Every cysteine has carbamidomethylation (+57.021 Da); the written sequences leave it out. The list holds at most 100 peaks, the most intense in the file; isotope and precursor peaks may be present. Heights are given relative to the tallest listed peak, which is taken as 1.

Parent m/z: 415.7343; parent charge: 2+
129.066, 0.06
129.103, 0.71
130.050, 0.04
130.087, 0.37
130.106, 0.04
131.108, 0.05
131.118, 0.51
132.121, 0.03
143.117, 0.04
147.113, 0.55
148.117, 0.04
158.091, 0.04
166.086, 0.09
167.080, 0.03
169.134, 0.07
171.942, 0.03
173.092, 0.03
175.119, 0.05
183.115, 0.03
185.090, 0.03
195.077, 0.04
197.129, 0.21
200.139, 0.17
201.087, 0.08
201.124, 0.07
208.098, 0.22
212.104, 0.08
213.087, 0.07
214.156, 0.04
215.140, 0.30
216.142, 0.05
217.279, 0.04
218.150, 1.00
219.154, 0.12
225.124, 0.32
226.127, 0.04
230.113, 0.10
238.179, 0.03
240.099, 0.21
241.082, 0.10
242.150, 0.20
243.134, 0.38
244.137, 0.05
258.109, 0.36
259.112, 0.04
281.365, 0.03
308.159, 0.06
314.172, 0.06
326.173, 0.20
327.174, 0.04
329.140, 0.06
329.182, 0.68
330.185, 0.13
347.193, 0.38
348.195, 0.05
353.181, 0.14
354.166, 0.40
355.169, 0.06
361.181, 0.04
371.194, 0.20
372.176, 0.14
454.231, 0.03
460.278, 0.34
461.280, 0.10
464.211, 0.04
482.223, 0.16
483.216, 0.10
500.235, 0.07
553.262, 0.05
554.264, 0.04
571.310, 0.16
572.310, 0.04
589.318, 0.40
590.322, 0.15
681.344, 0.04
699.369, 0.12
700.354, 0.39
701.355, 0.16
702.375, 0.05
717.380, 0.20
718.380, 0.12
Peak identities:
- 147.113: y1
- 218.150: y2
- 347.193: y3
- 460.278: y4
- 589.318: y5
- 717.380: y6
- 242.150: b2
- 371.194: b3
- 129.103: y1-H2O
- 130.087: y1-NH3
- 200.139: y2-H2O
- 201.124: y2-NH3
- 329.182: y3-H2O
- 571.310: y5-H2O
- 699.369: y6-H2O
- 700.354: y6-NH3
- 225.124: b2-NH3
- 353.181: b3-H2O
- 354.166: b3-NH3
- 214.156: a2
- 173.092: internal EA-CO
- 201.087: internal EA
- 215.140: internal EI-CO
- 230.113: internal QE-CO
- 240.099: internal QE-H2O
- 243.134: internal EI
- 258.109: internal QE
- 314.172: internal IEA
- 372.176: internal EIE
- 500.235: internal QEIE
- 130.106: y1-H2O M+1
- 148.117: y1 M+1
- 216.142: internal EI-CO M+1
- 219.154: y2 M+1
- 226.127: b2-NH3 M+1
- 244.137: internal EI M+1
- 259.112: internal QE M+1
- 330.185: y3-H2O M+1
- 348.195: y3 M+1
- 355.169: b3-NH3 M+1
- 461.280: y4 M+1
- 572.310: y5-H2O M+1
- 590.322: y5 M+1
- 701.355: y6-NH3 M+1
- 718.380: y6 M+1
Top candidate: IQEIEAK, probability 99%
Formula: C36H63N9O13
Share of listed intensity explained: 77%
Bond coverage: 6 of 6
From protein: Transcription elongation factor GreA (greA, B4F2B0)
Location: 62-68
Protein's organism: Proteus mirabilis
Neutral mass: 829.454 Da

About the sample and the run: Species in the dataset: Candida albicans and Proteus mirabilis HI4320. Sample conditions: strain: HI4320; medium: KBM cell culture medium; treatment: none (unconditioned medium); time: 5 h. The protease used was trypsin. Spectra from Q Exactive HF.